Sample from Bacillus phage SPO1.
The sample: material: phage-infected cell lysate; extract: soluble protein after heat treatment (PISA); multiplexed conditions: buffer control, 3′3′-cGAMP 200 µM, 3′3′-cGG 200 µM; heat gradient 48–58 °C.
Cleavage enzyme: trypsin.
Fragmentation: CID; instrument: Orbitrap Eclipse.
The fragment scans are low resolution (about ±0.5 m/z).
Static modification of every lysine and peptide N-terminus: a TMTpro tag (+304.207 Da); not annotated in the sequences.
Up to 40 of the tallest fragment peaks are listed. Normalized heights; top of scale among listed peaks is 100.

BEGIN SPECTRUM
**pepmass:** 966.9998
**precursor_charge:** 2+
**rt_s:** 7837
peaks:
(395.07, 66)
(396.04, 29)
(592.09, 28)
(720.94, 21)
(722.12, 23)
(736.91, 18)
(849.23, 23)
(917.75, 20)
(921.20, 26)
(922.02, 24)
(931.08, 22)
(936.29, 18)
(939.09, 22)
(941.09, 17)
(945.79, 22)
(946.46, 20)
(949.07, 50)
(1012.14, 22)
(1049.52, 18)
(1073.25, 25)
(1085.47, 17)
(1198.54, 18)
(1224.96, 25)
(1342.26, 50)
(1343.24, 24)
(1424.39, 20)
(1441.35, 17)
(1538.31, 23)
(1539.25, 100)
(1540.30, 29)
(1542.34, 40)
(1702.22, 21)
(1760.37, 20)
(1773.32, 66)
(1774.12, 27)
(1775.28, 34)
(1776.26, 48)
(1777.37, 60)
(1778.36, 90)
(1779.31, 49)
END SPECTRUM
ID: STVEQYGQLLDYGR
Chance of being right: 0.30
Also possible: another sequence or form (0.70)
Observed mass: 1931.985 Da
Annotation: y3+ (395.07) | b3+ (592.09) | y8+ (921.20) | b11+ (1538.31) | b5+ (849.23) | b6+ (1012.14) | b4+ or y12++ (720.94)